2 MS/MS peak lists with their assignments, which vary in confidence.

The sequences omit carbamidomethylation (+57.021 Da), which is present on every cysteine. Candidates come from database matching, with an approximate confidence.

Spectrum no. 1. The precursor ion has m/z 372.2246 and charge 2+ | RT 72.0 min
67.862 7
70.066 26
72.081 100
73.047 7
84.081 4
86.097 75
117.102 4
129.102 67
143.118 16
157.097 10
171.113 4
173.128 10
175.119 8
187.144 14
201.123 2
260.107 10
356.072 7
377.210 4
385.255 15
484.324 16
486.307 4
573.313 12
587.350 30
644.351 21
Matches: {"VGTTIPR": "50%", "VGTTLPR": "50%"}
Matched peaks, taking the likeliest candidate: 175.119 (y1), 385.255 (y3), 486.307 (y4), 587.350 (y5), 157.097 (b2), 129.102 (a2), 70.066 (immonium P), 72.081 (immonium V), 86.097 (immonium L/I)

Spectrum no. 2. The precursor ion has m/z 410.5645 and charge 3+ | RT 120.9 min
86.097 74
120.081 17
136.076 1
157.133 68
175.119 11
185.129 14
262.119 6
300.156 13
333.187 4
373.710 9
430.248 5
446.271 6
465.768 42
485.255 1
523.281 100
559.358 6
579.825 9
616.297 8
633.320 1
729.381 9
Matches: {"ALDAILMGNRR": "50%", "ALDALLMGNRR": "50%"}
Matched peaks, taking the likeliest candidate: 175.119 (y1), 633.320 (y5), 373.710 (y6^2), 430.248 (y7^2), 465.768 (y8^2), 523.281 (y9^2), 579.825 (y10^2), 185.129 (b2), 300.156 (b3), 485.255 (y4-NH3), 616.297 (y5-NH3), 729.381 (y6-NH3), 157.133 (a2), 86.097 (immonium L/I)

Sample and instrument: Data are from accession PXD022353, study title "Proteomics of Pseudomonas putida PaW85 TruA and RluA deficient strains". The origin of the sample is Pseudomonas putida KT2440. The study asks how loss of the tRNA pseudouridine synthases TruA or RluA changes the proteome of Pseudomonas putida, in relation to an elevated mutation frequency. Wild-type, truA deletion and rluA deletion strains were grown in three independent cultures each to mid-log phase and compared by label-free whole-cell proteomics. Sample details: strain: PaW85 (KT2440 isogenic); material: whole cells; genotype: truA deletion; medium: M9 glucose + casamino acids; time: mid-log phase. Enzymatic digestion was performed using trypsin. The instrument was LTQ Orbitrap XL.